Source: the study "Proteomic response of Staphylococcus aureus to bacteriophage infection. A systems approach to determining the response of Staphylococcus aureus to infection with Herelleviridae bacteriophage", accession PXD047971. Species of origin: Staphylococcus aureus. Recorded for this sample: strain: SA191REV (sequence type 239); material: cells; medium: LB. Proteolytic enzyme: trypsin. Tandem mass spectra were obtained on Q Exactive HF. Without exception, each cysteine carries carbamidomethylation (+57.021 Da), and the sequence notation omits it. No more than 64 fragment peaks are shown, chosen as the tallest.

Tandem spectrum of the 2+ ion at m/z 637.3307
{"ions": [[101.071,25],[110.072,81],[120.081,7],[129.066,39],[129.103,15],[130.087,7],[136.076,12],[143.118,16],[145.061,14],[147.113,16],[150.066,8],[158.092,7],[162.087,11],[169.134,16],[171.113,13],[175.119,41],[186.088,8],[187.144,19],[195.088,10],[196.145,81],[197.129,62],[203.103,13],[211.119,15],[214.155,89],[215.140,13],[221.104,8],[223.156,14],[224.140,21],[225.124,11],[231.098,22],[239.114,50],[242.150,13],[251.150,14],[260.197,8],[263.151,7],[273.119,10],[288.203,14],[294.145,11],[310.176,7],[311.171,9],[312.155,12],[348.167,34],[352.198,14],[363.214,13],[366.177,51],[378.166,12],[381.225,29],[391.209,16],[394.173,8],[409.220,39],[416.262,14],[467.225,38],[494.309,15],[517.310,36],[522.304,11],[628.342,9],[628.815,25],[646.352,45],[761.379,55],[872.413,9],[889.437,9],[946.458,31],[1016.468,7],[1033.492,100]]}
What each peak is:
y1	175.119
b2	215.140
y1-NH3	158.092
b2-H2O	197.129
a2	187.144
p-NH3++	628.815
Q immonium	101.071
Plausible peptides:
#1 TLLEQQSQNGR	45%
#2 something else	55%
Precursor neutral mass: 1272.647 Da